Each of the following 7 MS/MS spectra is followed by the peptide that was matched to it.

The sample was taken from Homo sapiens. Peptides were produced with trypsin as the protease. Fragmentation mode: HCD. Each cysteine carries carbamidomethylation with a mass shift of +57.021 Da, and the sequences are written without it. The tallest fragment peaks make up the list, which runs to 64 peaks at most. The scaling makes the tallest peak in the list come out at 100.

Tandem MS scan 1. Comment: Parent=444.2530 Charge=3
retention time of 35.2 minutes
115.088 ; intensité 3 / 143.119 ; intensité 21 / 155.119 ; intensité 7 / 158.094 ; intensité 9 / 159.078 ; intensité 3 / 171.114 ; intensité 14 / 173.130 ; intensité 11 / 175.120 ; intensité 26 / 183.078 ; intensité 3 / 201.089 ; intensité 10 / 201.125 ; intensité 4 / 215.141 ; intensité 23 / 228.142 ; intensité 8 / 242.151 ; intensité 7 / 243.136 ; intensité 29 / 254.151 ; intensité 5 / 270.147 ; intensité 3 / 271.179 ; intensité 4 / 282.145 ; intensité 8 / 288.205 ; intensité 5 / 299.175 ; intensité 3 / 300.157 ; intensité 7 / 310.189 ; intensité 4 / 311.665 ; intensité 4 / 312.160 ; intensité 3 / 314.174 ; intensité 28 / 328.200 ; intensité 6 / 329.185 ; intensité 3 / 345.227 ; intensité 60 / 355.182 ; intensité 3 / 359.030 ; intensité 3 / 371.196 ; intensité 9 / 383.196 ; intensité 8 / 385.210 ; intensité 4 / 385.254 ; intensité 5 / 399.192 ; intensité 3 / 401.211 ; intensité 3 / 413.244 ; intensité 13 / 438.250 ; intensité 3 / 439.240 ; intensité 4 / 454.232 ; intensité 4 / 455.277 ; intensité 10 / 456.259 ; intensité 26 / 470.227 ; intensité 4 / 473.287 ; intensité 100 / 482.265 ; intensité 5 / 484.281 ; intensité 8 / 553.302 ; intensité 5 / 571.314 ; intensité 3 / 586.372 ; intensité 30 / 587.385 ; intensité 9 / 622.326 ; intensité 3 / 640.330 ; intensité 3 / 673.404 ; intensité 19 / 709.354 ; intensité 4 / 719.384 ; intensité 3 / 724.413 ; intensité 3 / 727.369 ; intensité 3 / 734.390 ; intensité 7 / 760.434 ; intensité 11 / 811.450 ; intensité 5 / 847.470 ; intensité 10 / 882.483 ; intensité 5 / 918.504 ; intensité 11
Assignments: y1 at 175.120, y2 at 288.205, y3 at 345.227, y4 at 473.287, y5 at 586.372, y6 at 673.404, y7 at 760.434, y8 at 847.470, y9 at 918.504, b2 at 243.136, b3 at 314.174, b4 at 413.244, b5 at 484.281, b6 at 571.314, y1-NH3 at 158.094, y2-NH3 at 271.179, y3-NH3 at 328.200, y4-H2O at 455.277, y4-NH3 at 456.259, b6-H2O at 553.302, b7-H2O at 640.330, b8-H2O at 727.369, a2 at 215.141, p-H2O(3+) at 438.250, int(AV-CO) at 143.119, int(AS) at 159.078, int(AV) at 171.114, int(SL-CO) at 173.130, int(EA-H2O) at 183.078, int(EA) at 201.089, int(SL) at 201.125, int(LQ) at 242.151, int(EAV-H2O) at 282.145, int(LQG) at 299.175, int(EAV) at 300.157, int(SLQ) at 329.185, int(EAVA) at 371.196
Peptide call: IEAVASSSLQGLR [secure]
PTMs: none; Calculated monoisotopic mass: 1329.7252 Da; Precursor error: +9.0 ppm; Bond coverage: 11 of 12; From protein: Nyctalopin (NYX, Q9GZU5); Neutral mass: 1329.737 Da; Stretches of unproven order: I1-E2

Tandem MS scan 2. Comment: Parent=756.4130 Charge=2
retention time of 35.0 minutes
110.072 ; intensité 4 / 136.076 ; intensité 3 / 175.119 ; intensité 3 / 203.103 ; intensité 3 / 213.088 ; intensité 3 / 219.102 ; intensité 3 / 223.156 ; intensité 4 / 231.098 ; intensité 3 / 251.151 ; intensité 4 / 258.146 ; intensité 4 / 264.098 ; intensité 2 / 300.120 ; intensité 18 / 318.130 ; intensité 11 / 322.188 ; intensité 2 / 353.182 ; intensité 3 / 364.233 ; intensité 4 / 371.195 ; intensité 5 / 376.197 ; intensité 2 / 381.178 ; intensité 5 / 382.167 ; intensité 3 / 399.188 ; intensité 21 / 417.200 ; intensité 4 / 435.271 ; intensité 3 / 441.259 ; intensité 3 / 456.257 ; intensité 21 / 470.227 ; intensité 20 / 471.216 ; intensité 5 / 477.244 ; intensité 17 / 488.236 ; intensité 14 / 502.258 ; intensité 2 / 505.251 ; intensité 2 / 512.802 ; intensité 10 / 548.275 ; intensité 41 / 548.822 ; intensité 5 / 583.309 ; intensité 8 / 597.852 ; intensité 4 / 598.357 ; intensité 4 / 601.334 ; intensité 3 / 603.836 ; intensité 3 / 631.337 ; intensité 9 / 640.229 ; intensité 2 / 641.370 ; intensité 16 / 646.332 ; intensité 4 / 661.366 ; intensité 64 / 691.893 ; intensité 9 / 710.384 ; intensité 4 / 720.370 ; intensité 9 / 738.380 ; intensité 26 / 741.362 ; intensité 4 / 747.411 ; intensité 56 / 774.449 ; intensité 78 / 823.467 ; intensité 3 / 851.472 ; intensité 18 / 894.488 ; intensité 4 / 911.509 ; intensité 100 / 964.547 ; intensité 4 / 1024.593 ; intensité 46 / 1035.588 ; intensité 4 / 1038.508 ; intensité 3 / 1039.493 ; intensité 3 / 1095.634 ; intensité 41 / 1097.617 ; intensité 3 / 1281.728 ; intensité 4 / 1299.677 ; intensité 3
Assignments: y1 at 175.119, y3 at 376.197, y4 at 477.244, y5 at 548.275, y6 at 661.366, y7 at 774.449, y8 at 911.509, y8(2+) at 456.257, y9 at 1024.593, y9(2+) at 512.802, y10 at 1095.634, y11(2+) at 597.852, y12 at 1281.728, y12(2+) at 641.370, y13(2+) at 691.893, b2 at 231.098, b3 at 318.130, b4 at 417.200, b5 at 488.236, b7 at 738.380, b8 at 851.472, b9 at 964.547, b10 at 1035.588, y8-NH3 at 894.488, b2-H2O at 213.088, b3-H2O at 300.120, b4-H2O at 399.188, b5-H2O at 470.227, b6-H2O at 583.309, b7-H2O at 720.370, a2 at 203.103, a7 at 710.384, a8 at 823.467, p-H2O(2+) at 747.411, int(LH-CO) at 223.156, int(LH) at 251.151, int(SVA) at 258.146, int(ALH) at 322.188, int(LHL) at 364.233, int(ALHL) at 435.271, Imm-H at 110.072, y11(2+) isotope at 598.357
Peptide call: ETSVALHLIATNSR [secure]
PTMs: none; Calculated monoisotopic mass: 1510.8104 Da; Precursor error: +0.7 ppm; Bond coverage: 12 of 13; From protein: E3 ubiquitin-protein ligase parkin (PRKN, O60260); Neutral mass: 1510.811 Da; Stretches of unproven order: N12-S13

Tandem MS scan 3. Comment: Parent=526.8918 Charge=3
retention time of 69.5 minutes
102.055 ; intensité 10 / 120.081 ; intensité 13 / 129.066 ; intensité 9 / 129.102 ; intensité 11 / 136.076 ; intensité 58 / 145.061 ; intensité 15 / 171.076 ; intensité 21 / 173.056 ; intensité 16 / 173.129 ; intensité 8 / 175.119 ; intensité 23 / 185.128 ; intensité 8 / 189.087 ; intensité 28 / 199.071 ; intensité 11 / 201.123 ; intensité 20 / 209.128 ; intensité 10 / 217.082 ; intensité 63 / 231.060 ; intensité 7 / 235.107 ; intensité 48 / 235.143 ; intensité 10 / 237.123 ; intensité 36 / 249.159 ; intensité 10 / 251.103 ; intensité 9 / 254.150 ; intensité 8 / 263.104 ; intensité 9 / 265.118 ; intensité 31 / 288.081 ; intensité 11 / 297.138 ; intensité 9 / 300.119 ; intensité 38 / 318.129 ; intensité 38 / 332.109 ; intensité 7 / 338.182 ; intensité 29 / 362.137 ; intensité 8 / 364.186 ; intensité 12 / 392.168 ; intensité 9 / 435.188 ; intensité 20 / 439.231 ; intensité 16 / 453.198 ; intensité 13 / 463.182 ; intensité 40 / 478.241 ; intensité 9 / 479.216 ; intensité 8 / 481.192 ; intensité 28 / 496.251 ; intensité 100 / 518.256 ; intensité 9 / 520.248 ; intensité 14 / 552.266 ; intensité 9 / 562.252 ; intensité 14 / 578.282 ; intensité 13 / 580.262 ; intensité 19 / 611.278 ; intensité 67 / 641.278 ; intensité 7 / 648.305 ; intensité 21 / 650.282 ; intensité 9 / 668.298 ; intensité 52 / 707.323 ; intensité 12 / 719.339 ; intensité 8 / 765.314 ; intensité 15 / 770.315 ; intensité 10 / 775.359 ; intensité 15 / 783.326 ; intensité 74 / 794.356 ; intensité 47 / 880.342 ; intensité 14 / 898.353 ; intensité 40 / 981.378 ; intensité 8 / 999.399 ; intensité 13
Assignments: y1 at 175.119, y2 at 338.182, y3 at 439.231, y4 at 496.251, y5 at 611.278, y6 at 668.298, y7 at 783.326, y7(2+) at 392.168, y8 at 898.353, y9 at 999.399, b2 at 217.082, b3 at 318.129, b4 at 481.192, b5 at 580.262, y4-H2O at 478.241, y5-H2O(2+) at 297.138, y6-H2O at 650.282, y7-H2O at 765.314, y8-H2O at 880.342, b2-H2O at 199.071, b3-H2O at 300.119, b4-H2O at 463.182, b5-H2O at 562.252, a2 at 189.087, a4 at 453.198, a5 at 552.266, int(N[Deamidated]G-CO) at 145.061, int(N[Deamidated]G) at 173.056, int(VT-CO) at 173.129, int(VT) at 201.123, int(DN[Deamidated]) at 231.060, int(TY-CO) at 237.123, int(TY) at 265.118, int(DN[Deamidated]G) at 288.081, int(TDN[Deamidated]) at 332.109, int(TYV) at 364.186, int(DTYV) at 479.216, Imm-Y at 136.076
Peptide call: TDTYVTDN[Deamidated]GDGTYR [secure]
PTMs: deamidation on N8; Calculated monoisotopic mass: 1577.6482 Da; Precursor error: +3.4 ppm; Bond coverage: 12 of 13; From protein: Filamin-C (FLNC, Q14315); Neutral mass: 1577.654 Da; Stretches of unproven order: T1-D2

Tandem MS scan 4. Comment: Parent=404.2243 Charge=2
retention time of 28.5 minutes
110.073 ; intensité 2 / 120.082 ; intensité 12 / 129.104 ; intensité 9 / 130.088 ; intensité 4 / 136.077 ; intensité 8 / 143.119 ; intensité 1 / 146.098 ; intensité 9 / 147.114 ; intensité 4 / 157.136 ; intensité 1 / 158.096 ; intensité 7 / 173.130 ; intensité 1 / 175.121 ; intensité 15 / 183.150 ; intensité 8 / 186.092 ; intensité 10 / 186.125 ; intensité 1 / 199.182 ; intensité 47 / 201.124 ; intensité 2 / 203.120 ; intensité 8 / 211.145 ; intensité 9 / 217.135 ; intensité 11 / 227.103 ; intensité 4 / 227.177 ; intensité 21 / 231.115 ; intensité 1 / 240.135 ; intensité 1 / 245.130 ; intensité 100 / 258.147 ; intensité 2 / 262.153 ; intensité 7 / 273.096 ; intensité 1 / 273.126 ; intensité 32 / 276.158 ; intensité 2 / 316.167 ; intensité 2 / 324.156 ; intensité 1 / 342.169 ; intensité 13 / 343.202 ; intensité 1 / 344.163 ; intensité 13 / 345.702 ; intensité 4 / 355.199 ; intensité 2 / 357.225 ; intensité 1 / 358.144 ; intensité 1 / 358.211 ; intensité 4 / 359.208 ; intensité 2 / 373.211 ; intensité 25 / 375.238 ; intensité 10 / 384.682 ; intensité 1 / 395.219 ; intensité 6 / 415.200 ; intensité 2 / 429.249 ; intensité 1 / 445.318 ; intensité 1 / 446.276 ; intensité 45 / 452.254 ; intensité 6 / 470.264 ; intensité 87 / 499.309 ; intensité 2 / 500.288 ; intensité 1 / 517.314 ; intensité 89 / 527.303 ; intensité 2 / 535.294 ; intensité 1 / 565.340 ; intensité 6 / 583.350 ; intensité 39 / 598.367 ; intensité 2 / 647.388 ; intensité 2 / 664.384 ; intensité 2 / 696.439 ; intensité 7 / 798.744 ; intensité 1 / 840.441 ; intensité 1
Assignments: y1 at 175.121, y2 at 262.153, y3 at 375.238, y4 at 446.276, y5 at 517.314, y6 at 664.384, y1-NH3 at 158.096, y3-H2O at 357.225, y3-NH3 at 358.211, y4-NH3 at 429.249, y5-NH3 at 500.288, b2-H2O at 273.126, b3-H2O at 344.163, b4-H2O at 415.200, p-H2O(2+) at 395.219, int(AALS) at 343.202, Imm-F at 120.082
Peptide call: [Acetyl]-TFAALSR [secure]
PTMs: acetylation on the N-terminus; Calculated monoisotopic mass: 806.4287 Da; Precursor error: +6.7 ppm; Bond coverage: 6 of 6; From protein: Nyctalopin (NYX, Q9GZU5); Neutral mass: 806.434 Da; Stretches of unproven order: none

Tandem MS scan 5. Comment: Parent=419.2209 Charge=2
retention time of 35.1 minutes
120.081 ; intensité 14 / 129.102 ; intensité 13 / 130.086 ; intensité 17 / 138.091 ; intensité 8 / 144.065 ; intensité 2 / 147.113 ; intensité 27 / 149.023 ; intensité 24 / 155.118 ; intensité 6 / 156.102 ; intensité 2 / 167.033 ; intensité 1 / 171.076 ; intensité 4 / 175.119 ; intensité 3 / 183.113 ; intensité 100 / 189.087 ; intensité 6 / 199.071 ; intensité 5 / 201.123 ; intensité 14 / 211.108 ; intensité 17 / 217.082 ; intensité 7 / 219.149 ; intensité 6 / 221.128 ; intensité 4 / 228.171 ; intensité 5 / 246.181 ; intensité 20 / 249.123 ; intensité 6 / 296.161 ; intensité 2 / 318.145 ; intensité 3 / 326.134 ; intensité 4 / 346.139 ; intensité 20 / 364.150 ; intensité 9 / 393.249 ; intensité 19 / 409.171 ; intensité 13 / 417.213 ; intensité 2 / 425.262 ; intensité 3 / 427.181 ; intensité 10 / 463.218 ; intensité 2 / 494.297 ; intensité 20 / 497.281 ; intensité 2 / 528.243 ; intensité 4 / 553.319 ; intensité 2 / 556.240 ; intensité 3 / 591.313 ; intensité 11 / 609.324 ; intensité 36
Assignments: y1 at 147.113, y2 at 246.181, y3 at 393.249, y4 at 494.297, y5 at 609.324, y1-H2O at 129.102, y1-NH3 at 130.086, y2-H2O at 228.171, y5-H2O at 591.313, y5-H2O(2+) at 296.161, b2-H2O at 211.108, b3-H2O at 326.134, b4-H2O at 427.181, a2 at 201.123, int(N[Deamidated]T-CO) at 189.087, int(N[Deamidated]T-H2O) at 199.071, int(N[Deamidated]T) at 217.082, int(TF-CO) at 221.128, int(TF) at 249.123, int(N[Deamidated]TF-H2O) at 346.139, int(N[Deamidated]TF) at 364.150, int(VN[Deamidated]TF) at 463.218, Imm-F at 120.081
Peptide call: EVN[Deamidated]TFVK [secure]
PTMs: deamidation on N3; Calculated monoisotopic mass: 836.4280 Da; Precursor error: -0.9 ppm; Bond coverage: 5 of 6; From protein: Deoxyguanosine kinase, mitochondrial (DGUOK, Q16854); Neutral mass: 836.427 Da; Stretches of unproven order: E1-V2

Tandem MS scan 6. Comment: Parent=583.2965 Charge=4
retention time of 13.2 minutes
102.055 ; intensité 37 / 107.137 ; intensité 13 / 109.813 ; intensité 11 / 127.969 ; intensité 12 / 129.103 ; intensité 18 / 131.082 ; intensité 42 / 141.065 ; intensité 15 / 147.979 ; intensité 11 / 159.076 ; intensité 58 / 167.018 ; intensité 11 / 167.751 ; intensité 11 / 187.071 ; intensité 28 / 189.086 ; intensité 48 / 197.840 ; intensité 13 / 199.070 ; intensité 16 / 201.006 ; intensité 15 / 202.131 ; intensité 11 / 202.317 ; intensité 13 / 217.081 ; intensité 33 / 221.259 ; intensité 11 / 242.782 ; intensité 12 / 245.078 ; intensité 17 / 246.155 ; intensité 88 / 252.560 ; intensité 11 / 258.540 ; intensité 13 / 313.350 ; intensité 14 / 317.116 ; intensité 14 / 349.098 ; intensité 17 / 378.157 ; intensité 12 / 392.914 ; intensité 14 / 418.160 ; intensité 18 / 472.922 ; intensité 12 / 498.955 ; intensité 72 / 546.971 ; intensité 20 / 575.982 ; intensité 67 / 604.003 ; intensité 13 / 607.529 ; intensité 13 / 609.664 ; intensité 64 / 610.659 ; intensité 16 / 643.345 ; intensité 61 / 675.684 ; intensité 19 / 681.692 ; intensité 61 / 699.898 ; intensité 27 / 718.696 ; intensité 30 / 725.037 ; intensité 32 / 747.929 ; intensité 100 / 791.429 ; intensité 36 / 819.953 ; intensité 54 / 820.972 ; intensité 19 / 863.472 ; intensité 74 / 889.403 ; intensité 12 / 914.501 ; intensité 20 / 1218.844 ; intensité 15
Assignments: y2 at 246.155, y14(2+) at 747.929, y14(3+) at 498.955, y16(2+) at 819.953, y16(3+) at 546.971, y17(2+) at 863.472, y17(3+) at 575.982, y18(3+) at 609.664, y19(3+) at 643.345, y20(3+) at 681.692, b2 at 159.076, b2-H2O at 141.065, a2 at 131.082, int(DA) at 187.071, int(TS) at 189.086, int(SE-H2O) at 199.070, int(SE) at 217.081, int(ED) at 245.078, Imm-E at 102.055
Peptide call: ASEDTTSGSPPKKSSAGPKRDAR [probable]
PTMs: none; Calculated monoisotopic mass: 2329.1622 Da; Precursor error: -2.3 ppm; Bond coverage: 8 of 22; From protein: Apoptosis inhibitor 5 (API5, Q9BZZ5); Neutral mass: 2329.157 Da; Stretches of unproven order: A1-S2, G8-S9, P10-D21, A22-R23

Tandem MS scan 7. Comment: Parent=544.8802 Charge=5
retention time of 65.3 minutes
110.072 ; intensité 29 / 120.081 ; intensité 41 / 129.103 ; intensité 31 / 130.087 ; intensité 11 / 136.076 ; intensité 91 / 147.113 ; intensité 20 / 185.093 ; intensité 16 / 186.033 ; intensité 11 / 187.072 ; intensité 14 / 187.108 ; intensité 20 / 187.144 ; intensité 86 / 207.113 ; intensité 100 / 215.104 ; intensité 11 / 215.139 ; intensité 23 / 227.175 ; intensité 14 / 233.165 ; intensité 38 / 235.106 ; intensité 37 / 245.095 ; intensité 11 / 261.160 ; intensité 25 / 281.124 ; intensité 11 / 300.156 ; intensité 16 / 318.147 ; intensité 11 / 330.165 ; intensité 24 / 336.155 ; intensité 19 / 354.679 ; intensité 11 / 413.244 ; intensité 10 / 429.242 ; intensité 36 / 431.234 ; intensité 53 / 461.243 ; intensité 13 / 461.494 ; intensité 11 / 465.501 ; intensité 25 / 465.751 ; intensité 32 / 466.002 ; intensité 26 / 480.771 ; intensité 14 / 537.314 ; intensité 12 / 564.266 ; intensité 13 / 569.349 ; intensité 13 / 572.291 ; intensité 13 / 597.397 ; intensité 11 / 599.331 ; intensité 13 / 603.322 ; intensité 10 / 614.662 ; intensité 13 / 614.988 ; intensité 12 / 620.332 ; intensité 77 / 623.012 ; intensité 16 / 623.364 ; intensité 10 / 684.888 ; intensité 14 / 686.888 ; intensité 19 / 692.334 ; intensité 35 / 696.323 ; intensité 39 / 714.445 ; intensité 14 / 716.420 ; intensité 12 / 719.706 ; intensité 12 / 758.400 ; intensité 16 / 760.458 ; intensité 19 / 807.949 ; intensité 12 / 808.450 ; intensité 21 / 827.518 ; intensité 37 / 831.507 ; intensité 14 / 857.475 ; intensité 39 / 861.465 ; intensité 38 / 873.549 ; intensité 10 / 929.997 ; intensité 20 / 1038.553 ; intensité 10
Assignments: y1 at 147.113, y4 at 569.349, y5 at 716.420, y8 at 1038.553, y13(2+) at 807.949, y15(2+) at 929.997, y15(3+) at 620.332, y18(3+) at 719.706, b2 at 235.106, b3 at 336.155, b5 at 564.266, y1-H2O at 129.103, y1-NH3 at 130.087, b3-H2O at 318.147, b4-H2O at 431.234, a2 at 207.113, int(TID) at 330.165, Imm-H at 110.072, Imm-F at 120.081, Imm-Y at 136.076, y13(2+) isotope at 808.450
Peptide call: AYTIDPSNPM[Oxidation]VLNHLANHFFFKK [probable]
PTMs: oxidation on M10; Calculated monoisotopic mass: 2719.3581 Da; Precursor error: +2.4 ppm; Bond coverage: 9 of 22; From protein: RNA polymerase-associated protein CTR9 homolog (CTR9, Q6PD62); Neutral mass: 2719.365 Da; Stretches of unproven order: A1-Y2, I4-D5, P6-N8, P9-M10, V11-L15, A16-H18, F20-K22